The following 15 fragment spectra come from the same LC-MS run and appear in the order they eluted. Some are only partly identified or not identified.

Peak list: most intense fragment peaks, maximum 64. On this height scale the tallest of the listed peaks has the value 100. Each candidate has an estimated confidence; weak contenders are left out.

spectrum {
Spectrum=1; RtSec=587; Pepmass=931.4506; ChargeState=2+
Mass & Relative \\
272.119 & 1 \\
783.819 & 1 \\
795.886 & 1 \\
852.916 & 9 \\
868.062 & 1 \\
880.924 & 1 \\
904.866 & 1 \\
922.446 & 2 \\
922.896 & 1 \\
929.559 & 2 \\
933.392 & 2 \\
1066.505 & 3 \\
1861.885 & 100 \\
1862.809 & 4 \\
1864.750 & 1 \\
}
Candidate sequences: no reliable match
Observed mass: 1860.887 Da

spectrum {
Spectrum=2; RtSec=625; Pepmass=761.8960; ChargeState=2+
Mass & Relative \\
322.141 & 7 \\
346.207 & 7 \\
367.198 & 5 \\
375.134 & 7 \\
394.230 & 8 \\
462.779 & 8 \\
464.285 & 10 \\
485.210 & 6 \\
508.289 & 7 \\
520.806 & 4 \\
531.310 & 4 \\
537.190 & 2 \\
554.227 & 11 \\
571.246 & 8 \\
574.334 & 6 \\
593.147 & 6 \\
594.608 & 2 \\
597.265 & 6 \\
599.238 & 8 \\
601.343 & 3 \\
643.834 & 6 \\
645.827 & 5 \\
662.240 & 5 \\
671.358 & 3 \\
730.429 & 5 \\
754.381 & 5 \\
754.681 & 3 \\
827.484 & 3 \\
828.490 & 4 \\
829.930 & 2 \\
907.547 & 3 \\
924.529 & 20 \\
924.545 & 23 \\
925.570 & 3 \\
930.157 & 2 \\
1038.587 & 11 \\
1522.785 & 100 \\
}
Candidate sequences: no confident match
Observed mass: 1521.777 Da

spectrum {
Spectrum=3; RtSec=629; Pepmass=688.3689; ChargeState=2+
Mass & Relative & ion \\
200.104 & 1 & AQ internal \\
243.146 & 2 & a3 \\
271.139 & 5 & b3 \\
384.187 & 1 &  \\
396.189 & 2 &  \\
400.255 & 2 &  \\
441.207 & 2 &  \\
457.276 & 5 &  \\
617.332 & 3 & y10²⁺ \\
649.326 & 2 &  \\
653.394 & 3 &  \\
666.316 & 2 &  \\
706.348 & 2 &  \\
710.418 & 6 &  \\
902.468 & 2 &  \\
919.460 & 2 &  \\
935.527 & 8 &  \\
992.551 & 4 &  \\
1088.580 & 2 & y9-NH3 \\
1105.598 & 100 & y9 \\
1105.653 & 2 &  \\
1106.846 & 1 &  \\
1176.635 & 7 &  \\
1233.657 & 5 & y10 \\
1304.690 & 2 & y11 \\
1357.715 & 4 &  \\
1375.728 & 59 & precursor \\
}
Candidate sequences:
1. AAQELTAERKMK 0.65
Observed mass: 1374.723 Da

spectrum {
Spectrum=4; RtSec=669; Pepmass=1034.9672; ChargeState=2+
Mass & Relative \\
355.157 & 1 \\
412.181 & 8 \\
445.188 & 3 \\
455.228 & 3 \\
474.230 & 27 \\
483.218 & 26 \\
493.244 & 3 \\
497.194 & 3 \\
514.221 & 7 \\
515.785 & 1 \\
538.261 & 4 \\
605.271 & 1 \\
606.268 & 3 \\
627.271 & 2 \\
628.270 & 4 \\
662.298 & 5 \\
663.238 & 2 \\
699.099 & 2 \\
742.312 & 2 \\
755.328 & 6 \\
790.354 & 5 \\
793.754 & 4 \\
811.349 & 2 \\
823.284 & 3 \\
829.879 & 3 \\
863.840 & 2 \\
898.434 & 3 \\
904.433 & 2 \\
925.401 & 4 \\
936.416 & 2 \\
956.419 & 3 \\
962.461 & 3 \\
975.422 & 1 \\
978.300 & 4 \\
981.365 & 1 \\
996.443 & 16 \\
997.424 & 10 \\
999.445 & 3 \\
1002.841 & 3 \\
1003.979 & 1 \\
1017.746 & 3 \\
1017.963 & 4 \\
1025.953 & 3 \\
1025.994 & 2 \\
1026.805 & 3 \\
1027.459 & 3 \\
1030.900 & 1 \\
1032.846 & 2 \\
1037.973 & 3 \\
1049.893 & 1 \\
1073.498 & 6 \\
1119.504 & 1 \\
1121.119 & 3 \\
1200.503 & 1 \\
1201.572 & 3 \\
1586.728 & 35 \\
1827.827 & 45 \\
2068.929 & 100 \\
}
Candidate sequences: unknown
Observed mass: 2067.920 Da

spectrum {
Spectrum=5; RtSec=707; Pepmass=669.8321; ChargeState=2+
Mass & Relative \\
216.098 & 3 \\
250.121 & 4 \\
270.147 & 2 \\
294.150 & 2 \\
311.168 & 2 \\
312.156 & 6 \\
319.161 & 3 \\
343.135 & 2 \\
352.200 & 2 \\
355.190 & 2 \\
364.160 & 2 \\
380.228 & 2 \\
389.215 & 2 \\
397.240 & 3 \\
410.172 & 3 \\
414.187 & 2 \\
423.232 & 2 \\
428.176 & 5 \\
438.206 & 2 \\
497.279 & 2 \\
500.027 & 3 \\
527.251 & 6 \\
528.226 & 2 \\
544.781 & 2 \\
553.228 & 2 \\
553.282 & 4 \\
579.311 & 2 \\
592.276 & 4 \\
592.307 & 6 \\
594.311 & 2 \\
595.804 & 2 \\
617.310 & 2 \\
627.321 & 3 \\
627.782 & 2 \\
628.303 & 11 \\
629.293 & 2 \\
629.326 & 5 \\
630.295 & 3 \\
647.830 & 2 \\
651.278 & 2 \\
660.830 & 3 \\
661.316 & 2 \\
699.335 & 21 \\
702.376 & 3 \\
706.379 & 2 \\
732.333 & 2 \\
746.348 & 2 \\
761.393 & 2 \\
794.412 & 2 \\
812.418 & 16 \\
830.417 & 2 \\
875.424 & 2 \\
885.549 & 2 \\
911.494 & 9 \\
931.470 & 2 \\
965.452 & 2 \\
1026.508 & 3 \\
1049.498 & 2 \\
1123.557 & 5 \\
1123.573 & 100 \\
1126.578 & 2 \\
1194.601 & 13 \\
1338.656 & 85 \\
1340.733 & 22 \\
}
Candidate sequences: unknown
Observed mass: 1337.650 Da

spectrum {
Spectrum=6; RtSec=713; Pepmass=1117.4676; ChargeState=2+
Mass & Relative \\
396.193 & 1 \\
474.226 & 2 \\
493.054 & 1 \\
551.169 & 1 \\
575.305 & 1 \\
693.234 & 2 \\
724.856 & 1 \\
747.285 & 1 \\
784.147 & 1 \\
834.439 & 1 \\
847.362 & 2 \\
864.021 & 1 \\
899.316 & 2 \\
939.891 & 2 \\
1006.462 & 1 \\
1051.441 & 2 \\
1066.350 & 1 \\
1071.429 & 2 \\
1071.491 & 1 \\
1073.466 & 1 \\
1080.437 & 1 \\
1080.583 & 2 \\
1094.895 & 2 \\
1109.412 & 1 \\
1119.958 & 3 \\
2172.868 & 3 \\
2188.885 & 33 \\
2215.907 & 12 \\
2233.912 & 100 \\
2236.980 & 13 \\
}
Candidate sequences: not identified
Observed mass: 2232.921 Da

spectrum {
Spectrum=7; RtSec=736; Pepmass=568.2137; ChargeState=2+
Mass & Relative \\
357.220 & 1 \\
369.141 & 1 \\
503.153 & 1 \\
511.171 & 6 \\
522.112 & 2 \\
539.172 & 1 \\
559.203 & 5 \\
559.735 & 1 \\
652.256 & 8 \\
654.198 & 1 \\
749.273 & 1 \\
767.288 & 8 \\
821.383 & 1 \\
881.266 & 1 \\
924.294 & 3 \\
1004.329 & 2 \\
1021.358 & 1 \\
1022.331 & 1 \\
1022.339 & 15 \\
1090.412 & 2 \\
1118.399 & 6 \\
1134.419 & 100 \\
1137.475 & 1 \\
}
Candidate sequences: unidentified
Observed mass: 1134.413 Da

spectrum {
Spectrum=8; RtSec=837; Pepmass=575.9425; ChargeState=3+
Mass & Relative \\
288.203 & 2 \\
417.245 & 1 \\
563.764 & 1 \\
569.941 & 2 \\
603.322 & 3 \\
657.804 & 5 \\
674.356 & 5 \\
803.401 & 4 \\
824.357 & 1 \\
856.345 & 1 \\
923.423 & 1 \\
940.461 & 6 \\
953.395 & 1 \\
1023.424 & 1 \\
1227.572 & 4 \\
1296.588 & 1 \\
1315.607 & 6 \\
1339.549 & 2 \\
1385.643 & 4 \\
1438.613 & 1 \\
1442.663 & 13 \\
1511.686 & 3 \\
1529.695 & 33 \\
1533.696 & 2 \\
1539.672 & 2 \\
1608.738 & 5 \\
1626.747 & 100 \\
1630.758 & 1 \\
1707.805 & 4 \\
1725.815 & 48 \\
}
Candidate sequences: no peptide assigned
Observed mass: 1724.806 Da

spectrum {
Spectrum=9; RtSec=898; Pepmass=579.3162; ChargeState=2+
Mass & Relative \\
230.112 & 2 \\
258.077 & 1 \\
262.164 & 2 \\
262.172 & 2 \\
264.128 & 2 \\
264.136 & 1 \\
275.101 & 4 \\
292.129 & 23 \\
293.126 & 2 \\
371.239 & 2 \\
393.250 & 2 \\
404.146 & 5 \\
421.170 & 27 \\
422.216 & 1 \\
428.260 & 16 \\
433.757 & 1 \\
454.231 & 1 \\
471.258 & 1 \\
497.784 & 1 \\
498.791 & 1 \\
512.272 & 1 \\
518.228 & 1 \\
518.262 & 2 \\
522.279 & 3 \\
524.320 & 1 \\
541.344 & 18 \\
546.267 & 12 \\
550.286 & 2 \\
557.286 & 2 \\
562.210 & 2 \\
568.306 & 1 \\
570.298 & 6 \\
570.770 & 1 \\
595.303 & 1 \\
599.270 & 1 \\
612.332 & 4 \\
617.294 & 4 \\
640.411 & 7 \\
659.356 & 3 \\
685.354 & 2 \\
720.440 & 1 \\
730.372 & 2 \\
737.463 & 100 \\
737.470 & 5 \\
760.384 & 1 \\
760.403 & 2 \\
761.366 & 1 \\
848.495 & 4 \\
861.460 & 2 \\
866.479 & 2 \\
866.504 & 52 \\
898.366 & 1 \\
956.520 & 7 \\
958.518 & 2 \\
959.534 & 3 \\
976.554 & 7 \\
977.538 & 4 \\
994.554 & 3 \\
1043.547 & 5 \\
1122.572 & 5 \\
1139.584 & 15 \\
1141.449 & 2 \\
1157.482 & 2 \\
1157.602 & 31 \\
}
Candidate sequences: no peptide assigned
Observed mass: 1156.618 Da

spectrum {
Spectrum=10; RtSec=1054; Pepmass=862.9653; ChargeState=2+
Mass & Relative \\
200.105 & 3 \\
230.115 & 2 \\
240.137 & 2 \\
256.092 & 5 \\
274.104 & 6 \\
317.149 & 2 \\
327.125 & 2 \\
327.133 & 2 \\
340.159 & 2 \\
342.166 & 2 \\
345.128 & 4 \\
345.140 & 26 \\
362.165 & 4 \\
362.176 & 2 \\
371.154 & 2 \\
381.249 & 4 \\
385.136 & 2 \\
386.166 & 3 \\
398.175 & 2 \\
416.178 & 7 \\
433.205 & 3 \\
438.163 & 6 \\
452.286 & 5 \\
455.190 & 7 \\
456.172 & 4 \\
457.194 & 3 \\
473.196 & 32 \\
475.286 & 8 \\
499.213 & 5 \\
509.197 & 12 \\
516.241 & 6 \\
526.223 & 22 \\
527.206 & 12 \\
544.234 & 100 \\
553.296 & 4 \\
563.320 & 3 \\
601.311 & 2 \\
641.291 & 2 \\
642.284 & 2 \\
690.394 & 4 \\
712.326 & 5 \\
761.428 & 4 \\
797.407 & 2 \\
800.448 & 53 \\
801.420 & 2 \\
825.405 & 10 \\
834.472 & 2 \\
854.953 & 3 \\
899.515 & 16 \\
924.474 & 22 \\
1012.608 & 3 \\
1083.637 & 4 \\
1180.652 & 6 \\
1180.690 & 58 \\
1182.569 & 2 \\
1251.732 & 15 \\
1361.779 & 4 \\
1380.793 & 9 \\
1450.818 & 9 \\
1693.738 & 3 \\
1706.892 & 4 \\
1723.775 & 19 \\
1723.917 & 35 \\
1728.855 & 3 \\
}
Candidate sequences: unidentified
Observed mass: 1723.916 Da
A peptide near this m/z would explain some peaks: DSAAQAPALVPEVQVTK (2+, m/z 862.46): 274.104: b3, 345.140: b4, 473.196: b5, 475.286: y4, 544.234: b6, 641.291: b7, 712.326: b8, 800.448: y7, 825.405: b9, 899.515: y8, 924.474: b10, 1012.608: y9, 1083.637: y10, 1180.690: y11, 1251.732: y12, 1450.818: y14

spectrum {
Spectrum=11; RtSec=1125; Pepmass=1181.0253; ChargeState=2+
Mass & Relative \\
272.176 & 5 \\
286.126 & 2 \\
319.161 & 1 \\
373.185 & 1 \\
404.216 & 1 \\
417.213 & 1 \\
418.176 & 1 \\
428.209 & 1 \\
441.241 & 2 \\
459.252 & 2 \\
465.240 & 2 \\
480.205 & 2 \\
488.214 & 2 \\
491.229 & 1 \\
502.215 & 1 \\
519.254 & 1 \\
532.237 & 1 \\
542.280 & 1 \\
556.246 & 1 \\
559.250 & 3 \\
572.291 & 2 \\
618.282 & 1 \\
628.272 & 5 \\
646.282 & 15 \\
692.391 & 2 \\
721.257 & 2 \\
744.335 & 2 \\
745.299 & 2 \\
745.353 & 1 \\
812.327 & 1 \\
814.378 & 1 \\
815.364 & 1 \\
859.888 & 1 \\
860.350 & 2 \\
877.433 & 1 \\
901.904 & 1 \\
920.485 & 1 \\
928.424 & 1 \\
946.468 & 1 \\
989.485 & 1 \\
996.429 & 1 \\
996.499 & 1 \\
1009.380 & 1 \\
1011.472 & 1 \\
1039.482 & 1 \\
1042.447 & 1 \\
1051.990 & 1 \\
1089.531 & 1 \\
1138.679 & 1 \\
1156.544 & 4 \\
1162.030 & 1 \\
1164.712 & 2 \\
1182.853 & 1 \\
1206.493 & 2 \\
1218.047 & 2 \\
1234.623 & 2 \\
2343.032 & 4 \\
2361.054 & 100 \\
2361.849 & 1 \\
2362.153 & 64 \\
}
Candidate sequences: no peptide assigned
Observed mass: 2360.036 Da
A peptide near this m/z would explain some peaks: MQIDASPANYDPNSIGNNWPR (2+, m/z 1180.54): 488.214: b4, 572.291: y4, 646.282: b6, 814.378: b8, 928.424: b9

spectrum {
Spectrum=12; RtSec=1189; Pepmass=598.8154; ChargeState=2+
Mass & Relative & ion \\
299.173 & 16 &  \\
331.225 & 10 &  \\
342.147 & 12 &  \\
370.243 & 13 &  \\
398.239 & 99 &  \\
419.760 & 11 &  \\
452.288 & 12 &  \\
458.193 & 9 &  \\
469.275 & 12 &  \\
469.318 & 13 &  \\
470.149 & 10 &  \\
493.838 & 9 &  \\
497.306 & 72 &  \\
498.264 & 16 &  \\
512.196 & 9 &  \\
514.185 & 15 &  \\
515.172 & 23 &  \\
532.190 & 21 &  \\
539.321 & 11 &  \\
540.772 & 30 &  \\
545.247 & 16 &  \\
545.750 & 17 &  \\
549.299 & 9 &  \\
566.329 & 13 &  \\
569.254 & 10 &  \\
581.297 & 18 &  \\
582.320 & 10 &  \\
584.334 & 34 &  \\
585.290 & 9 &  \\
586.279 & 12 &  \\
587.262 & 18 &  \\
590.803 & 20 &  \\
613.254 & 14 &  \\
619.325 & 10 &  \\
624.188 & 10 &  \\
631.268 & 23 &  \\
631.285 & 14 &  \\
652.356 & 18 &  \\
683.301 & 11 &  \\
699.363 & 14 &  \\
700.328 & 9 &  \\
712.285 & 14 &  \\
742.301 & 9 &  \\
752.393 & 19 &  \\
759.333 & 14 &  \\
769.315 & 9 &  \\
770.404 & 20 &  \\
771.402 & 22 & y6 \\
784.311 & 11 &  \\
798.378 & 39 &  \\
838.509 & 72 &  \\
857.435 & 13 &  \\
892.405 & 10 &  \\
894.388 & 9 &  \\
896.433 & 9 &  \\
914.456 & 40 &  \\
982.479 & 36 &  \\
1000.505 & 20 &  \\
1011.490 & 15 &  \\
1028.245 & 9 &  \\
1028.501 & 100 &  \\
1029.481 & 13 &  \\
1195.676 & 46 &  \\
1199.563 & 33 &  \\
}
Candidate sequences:
1. SQIPELPQER 0.45
Observed mass: 1195.616 Da

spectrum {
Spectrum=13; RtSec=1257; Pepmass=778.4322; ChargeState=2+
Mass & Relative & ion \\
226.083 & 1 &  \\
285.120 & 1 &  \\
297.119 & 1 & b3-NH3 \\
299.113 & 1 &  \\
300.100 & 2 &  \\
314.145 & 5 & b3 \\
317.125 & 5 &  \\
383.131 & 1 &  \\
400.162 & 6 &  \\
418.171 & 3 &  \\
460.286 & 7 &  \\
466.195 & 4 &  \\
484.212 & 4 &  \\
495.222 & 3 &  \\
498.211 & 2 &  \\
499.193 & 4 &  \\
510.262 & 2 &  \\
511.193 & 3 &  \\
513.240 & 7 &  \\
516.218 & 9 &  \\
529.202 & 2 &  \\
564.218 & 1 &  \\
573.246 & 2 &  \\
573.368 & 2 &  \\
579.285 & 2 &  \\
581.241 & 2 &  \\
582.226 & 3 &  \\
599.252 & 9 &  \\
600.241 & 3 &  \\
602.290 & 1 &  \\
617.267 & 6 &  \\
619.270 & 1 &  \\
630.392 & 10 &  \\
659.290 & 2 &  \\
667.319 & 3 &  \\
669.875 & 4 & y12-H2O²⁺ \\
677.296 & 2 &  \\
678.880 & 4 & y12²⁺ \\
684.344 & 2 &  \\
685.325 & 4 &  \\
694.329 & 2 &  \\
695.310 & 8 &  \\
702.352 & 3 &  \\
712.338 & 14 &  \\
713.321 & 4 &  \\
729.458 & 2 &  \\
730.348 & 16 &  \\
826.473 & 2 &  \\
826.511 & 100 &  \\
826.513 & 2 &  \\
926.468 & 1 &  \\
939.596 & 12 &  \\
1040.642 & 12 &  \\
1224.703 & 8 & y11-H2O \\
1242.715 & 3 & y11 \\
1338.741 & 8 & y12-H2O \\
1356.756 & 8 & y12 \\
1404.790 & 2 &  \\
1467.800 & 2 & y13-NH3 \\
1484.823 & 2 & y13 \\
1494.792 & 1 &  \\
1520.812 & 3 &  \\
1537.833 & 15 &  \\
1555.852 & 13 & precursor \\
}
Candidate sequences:
1. AQNWTLPVGITLSR 0.25
Observed mass: 1554.850 Da

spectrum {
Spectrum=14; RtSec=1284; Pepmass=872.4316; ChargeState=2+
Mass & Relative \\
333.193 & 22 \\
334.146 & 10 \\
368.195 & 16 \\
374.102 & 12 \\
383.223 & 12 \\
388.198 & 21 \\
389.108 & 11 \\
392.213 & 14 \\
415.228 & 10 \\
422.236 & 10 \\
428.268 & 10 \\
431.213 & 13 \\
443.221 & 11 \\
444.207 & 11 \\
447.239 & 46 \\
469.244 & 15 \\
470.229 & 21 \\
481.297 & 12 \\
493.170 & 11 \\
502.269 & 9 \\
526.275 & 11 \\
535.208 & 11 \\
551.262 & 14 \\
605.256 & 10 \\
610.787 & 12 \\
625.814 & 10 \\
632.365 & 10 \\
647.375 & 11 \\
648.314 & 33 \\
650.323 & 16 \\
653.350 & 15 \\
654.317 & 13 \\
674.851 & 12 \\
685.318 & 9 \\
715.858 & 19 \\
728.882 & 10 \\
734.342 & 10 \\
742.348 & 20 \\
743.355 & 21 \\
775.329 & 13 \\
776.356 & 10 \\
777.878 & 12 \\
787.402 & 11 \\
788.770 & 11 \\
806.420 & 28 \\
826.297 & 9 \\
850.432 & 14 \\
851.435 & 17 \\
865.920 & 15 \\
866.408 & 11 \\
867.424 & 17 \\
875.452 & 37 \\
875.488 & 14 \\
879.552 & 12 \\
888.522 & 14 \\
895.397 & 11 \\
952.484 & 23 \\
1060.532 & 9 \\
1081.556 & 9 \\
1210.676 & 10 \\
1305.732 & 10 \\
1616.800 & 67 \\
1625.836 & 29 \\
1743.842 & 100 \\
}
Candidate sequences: no confident match
Observed mass: 1742.849 Da

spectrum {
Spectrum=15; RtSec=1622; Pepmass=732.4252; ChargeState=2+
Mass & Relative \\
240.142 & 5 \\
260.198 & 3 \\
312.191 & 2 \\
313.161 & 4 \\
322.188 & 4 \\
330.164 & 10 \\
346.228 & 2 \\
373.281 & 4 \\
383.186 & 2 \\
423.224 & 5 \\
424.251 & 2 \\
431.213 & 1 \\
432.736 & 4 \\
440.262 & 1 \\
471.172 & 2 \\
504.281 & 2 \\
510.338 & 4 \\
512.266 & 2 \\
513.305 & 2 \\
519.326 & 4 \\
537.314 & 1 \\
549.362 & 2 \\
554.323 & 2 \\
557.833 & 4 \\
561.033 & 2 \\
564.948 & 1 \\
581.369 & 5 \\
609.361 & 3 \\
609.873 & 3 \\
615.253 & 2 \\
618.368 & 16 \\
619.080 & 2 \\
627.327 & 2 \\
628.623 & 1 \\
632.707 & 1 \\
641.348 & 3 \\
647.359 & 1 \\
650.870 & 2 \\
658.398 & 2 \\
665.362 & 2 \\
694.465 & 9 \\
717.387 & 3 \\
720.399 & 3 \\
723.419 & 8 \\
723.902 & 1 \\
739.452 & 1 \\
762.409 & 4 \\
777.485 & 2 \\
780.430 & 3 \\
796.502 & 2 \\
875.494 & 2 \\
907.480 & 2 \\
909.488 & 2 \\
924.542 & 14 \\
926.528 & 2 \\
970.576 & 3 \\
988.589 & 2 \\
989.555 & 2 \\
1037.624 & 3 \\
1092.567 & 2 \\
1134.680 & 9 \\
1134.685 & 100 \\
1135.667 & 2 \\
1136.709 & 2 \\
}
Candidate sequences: unassigned
Observed mass: 1462.836 Da

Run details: Sampled organism(s): Akkermansia muciniphila ATCC BAA-835. Sample details: strain: ATCC BAA-835; treatment: monoculture; medium: BHI base medium; material: cell pellet; time: 24 h. Digestion enzyme: trypsin. Instrument | timsTOF Pro.